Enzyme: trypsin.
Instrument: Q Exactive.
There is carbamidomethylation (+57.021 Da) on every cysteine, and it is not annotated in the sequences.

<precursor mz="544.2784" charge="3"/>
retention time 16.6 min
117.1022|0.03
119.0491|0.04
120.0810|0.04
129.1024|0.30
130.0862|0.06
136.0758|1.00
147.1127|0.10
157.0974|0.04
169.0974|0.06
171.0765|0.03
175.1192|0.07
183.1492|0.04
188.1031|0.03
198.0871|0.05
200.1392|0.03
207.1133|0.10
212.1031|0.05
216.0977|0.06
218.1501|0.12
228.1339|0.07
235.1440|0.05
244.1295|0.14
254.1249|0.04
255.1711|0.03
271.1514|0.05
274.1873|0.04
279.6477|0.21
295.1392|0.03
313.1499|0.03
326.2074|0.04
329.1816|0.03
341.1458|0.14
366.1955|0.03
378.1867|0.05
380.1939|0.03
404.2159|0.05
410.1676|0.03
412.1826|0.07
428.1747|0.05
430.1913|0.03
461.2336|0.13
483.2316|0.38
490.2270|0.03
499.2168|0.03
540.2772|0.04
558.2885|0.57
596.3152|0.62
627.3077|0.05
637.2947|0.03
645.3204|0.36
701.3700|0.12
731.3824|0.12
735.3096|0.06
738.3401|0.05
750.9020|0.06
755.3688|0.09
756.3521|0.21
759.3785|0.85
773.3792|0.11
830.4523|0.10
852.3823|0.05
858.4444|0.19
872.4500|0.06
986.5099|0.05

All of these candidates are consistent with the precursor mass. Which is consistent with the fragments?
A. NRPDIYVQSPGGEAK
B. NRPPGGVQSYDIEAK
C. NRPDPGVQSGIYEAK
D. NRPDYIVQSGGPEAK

Selected: A, NRPDIYVQSPGGEAK. Matches among the b and y ions: 16 for A, 3 for B, 5 for C and 13 for D.

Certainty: confident
Assigned peaks: y1 147.1127, y2 218.1501, y4 404.2159, y5 461.2336, y6 558.2885, y6^2+ 279.6477, y7 645.3204, y8 773.3792, y9 872.4500, b2 271.1514, b4 483.2316, b5 596.3152, b6 759.3785, b6^2+ 380.1939, b7 858.4444, b8 986.5099, y1-18 129.1024, y1-17 130.0862, y2-18 200.1392, y3-18 329.1816, y6-18 540.2772, y7-18 627.3077, y8-18 755.3688, y8-17 756.3521, y8-18^2+ 378.1867, b2-17 254.1249, a6 731.3824, a7 830.4523, int(QS-28) 188.1031, int(QS-18) 198.0871, int(PGG) 212.1031, int(QS) 216.0977, int(VQ) 228.1339, int(QSP-18) 295.1392, int(QSP) 313.1499, int(PGGE) 341.1458, int(PGGEA) 412.1826, Y immonium 136.0758